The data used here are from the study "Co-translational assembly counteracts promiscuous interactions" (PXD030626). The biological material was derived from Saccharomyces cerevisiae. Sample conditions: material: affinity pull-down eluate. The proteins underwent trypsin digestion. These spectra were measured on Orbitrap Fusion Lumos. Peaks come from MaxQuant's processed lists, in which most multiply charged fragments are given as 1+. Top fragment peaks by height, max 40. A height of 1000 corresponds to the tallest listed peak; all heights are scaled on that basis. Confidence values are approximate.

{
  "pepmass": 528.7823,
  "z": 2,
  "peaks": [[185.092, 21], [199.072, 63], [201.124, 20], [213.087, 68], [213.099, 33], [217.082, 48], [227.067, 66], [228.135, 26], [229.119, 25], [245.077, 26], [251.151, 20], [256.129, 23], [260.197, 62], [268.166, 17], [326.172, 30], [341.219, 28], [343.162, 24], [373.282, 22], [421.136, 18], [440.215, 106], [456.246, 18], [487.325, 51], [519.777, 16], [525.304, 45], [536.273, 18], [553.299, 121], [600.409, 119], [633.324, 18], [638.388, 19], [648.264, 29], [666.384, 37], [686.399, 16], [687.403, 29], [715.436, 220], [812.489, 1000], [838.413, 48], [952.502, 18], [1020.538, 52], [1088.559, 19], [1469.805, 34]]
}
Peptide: [Formyl]-SEPDLNILK (fair) / S[Formyl]EPDLNILK (speculative)
The peaks do not settle the modification site.
Species: Saccharomyces cerevisiae
Identified fragments, taking the likeliest candidate: 185.09 internal PD-CO, 201.12 internal DL-CO, 213.09 internal PD, 217.08 a2, 227.07 b2-H2O, 228.14 internal LN, 229.12 internal DL, 245.08 b2, 260.20 y2, 326.17 internal PDL, 341.22 internal LNI, 343.16 internal DLN, 373.28 y3, 440.22 internal PDLN, 456.25 internal DLNI, 487.33 y4, 519.78 parent-H2O^2, 553.30 internal PDLNI, 600.41 y5, 666.38 internal PDLNIL, 715.44 y6, 812.49 y7